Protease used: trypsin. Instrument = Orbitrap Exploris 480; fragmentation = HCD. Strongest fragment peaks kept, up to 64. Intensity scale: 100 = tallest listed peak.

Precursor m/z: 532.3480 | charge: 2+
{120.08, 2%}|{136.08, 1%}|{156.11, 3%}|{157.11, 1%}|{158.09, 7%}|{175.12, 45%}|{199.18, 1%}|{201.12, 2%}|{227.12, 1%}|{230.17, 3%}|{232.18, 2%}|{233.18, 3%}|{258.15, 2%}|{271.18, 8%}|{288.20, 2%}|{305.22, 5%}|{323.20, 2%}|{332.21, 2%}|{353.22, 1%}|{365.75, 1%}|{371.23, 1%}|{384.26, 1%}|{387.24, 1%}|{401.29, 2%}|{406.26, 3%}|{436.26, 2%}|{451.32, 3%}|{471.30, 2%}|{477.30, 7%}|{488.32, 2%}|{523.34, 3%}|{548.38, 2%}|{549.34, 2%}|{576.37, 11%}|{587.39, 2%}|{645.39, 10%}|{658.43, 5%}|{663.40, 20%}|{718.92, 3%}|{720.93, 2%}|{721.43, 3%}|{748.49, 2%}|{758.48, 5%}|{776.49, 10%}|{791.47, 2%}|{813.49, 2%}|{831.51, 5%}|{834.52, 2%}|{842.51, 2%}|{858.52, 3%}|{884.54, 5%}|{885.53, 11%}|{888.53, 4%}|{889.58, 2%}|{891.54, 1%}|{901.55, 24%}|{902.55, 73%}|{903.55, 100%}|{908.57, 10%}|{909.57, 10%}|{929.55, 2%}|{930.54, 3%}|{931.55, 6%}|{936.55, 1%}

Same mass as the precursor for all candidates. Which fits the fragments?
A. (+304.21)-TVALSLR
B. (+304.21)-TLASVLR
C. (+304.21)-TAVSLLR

The answer is C, (+304.21)-TAVSLLR.

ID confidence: almost certain
Assigned peaks:
175.12 y1 +R
288.20 y2 +L
401.29 y3 +L
488.32 y4 +S
587.39 y5 +V
658.43 y6 +A
406.26 b1 +(+304.21)-T
477.30 b2 +A
576.37 b3 +V
663.40 b4 +S
776.49 b5 +L
889.58 b6 +L
157.11 y1-H2O
158.09 y1-NH3
271.18 y2-NH3
384.26 y3-NH3
471.30 y4-NH3
645.39 b4-H2O
758.48 b5-H2O
548.38 a3
748.49 a5
523.34 parent-H2O++
258.15 internal AVS
371.23 internal AVSL
305.22 whole tag